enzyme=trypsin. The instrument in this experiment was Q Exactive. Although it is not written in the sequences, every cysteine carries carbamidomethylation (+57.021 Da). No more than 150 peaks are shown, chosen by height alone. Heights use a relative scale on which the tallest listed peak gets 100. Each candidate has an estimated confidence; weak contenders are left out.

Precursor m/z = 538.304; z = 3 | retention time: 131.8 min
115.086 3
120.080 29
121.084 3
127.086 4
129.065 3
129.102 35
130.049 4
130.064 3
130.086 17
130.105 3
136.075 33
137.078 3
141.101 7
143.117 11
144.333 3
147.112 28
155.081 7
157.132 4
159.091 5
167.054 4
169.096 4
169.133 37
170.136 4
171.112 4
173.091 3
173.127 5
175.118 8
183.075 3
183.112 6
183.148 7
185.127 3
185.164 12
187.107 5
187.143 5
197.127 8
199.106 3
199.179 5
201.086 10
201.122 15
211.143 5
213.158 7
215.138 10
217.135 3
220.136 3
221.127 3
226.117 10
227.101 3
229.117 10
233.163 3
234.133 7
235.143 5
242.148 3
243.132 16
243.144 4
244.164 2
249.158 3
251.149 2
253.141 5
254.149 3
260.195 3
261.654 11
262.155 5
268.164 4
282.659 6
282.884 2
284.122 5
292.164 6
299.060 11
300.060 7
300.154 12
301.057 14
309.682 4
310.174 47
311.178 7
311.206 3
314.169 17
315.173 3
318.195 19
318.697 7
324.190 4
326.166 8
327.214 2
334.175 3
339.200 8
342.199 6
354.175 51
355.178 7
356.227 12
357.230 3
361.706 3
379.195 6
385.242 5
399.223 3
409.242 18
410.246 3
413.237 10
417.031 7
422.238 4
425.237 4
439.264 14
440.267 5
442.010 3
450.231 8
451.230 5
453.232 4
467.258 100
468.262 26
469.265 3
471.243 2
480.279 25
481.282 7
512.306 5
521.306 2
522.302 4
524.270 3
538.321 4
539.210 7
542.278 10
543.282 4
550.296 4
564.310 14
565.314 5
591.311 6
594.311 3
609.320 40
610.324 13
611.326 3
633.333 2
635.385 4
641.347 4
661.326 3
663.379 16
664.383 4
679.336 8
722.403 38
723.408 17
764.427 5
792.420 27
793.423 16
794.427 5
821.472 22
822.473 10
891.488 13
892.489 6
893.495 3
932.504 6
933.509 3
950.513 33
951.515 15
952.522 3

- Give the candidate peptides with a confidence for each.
  LPGAQPVEVLEAVYK
Confidence: 98%

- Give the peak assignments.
  127.09 → internal PG-CO
129.07 → internal GA
129.10 → y1-H2O
130.09 → y1-NH3
136.08 → Y immonium
137.08 → Y immonium isotope
143.12 → internal AV-CO
147.11 → y1
155.08 → internal PG
169.13 → internal PV-CO
170.14 → internal PV-CO isotope
171.11 → internal AV
173.09 → internal EA-CO
183.08 → internal EA-H2O
183.15 → a2
185.16 → internal VL-CO
197.13 → internal PV
201.09 → internal EA
201.12 → internal VE-CO
211.14 → b2
213.16 → internal VL
215.14 → internal LE-CO
226.12 → internal QP
229.12 → internal VE
243.13 → internal LE
268.16 → b3
292.16 → y2-H2O
300.15 → internal EAV
310.17 → y2
311.18 → y2 isotope
311.21 → a4
314.17 → internal LEA
315.17 → internal LEA isotope
324.19 → internal EVL-H2O
326.17 → internal PVE
334.18 → internal AVY
339.20 → b4
342.20 → internal EVL
354.18 → internal PGAQ
355.18 → internal PGAQ isotope
361.71 → y6 2+
409.24 → y3
410.25 → y3 isotope
413.24 → internal VLEA
425.24 → internal PVEV
439.26 → a5
440.27 → a5 isotope
450.23 → b5-NH3
451.23 → internal PGAQP
467.26 → b5
468.26 → b5 isotope
469.27 → b5 2nd isotope
471.24 → internal EVLE
480.28 → y4
481.28 → y4 isotope
538.32 → internal PVEVL
550.30 → internal PGAQPV
564.31 → b6
565.31 → b6 isotope
591.31 → y5-H2O
609.32 → y5
610.32 → y5 isotope
611.33 → y5 2nd isotope
635.39 → a7
663.38 → b7
664.38 → b7 isotope
722.40 → y6
723.41 → y6 isotope
764.43 → a8
792.42 → b8
793.42 → b8 isotope
794.43 → b8 2nd isotope
821.47 → y7
822.47 → y7 isotope
891.49 → b9
892.49 → b9 isotope
893.50 → b9 2nd isotope
932.50 → y8-H2O
933.51 → y8-H2O isotope
950.51 → y8
951.52 → y8 isotope
952.52 → y8 2nd isotope

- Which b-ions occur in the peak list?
  b2, b3, b4, b5, b6, b7, b8 and b9.

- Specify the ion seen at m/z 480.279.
  At m/z 480.279 the ion is y4, which denotes the last 4 residues (AVYK), charge 1+.

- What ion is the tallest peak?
  That's b5 at m/z 467.258, in other words the first 5 residues (LPGAQ), charge 1+.

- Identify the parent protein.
  E1 ubiquitin-activating enzyme (uba1, A0A671UQN0), residues 712 to 726.